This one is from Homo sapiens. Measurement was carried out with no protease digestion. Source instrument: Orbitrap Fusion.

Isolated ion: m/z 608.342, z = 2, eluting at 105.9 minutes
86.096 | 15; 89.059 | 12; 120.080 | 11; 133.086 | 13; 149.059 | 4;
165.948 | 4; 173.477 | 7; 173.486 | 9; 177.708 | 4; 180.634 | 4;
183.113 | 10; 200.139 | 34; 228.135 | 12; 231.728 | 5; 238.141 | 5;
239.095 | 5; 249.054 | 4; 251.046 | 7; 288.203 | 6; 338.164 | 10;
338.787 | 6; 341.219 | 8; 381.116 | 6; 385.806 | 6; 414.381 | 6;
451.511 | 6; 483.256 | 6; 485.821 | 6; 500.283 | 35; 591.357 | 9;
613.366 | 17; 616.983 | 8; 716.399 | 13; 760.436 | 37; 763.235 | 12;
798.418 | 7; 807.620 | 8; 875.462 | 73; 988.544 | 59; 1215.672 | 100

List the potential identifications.
NLLDFLPDRL 99%

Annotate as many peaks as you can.
86.096: immonium L/I; 120.080: immonium F; 200.139: a2; 228.135: b2; 288.203: y2; 341.219: b3; 483.256: y4-NH3; 500.283: y4; 613.366: y5; 716.399: b6; 760.436: y6; 875.462: y7; 988.544: y8; 1215.672: prec

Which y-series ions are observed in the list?
y2, y4, y5, y6, y7 and y8.

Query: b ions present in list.
b2, b3 and b6.

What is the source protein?
DNA annealing helicase and endonuclease ZRANB3 (ZRANB3, Q5FWF4), residues 24 to 33.